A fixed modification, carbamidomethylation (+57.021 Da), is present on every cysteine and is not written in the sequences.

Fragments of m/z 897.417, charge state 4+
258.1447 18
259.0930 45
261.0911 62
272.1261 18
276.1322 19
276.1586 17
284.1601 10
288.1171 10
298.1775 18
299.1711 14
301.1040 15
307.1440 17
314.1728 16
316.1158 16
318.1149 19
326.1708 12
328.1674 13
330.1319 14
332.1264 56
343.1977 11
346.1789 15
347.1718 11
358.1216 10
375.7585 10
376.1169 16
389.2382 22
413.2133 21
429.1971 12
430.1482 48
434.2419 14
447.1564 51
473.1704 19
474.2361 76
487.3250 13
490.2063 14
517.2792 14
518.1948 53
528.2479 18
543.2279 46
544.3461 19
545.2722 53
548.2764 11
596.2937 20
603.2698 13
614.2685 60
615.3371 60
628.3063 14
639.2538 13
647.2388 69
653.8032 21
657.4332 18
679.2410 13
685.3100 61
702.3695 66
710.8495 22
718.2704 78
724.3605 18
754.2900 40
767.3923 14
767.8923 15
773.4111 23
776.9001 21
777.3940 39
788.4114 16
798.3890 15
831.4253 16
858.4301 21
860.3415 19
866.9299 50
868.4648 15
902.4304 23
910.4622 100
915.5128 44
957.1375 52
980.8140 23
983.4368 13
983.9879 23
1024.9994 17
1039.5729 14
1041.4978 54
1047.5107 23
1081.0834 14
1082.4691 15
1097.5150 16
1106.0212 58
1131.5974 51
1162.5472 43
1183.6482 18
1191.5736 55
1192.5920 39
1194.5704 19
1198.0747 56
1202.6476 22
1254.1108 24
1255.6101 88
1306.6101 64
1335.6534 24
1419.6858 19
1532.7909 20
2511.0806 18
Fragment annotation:
ion	m/z
y2-18	258.1447
internal ME	261.0911
internal AEA	272.1261
y2	276.1586
y5-18^2	299.1711
internal ALE	314.1728
b3	318.1149
internal PTF-18	328.1674
internal EAE	330.1319
internal MEA	332.1264
internal PTF	346.1789
internal FQA	347.1718
internal DME	376.1169
y3	389.2382
internal ALED	429.1971
b4	447.1564
internal PTFQ	474.2361
b5	518.1948
internal PTFQA	545.2722
y11^2	596.2937
y5	615.3371
b6	647.2388
y12^2	653.8032
y6	702.3695
b7	718.2704
y7	773.4111
y15^2	831.4253
y16-17^2	858.4301
y16^2	866.9299
y8	910.4622
y18^2	983.9879
y19^2	1041.4978
y9	1047.5107
y20-17^2	1097.5150
y20^2	1106.0212
y21^2	1162.5472
y11	1191.5736
y22^2	1198.0747
y12	1306.6101
y24^2	1335.6534
y13	1419.6858
y14	1532.7909
Plausible peptides:
- ADMEAEAPTFQALEDFSAELIDSGHHASPEIEK via the M+1 peak [90%]
Molecular formula: C155H233N39O57S
Share of listed intensity explained: 53%
From protein: Spectrin alpha chain, erythrocytic 1 (SPTA1, P02549)
Residues: 1336-1368
Organism: Homo sapiens
Neutral mass: 3585.639 Da (M+1 peak)
Residues whose order the peaks leave open: A1-M3, P8-T9, F10-Q11, F16-S17, S23-G24, P29-E30, E32-K33

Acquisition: Sample species: Homo sapiens. The sample: material: colon mucosa biopsy; clinical group: rheumatoid arthritis, gastrointestinal healthy; method: label-free LC-MS/MS, Q Exactive Plus, positive DDA. Proteolytic enzyme: trypsin. The spectra were recorded with HCD fragmentation.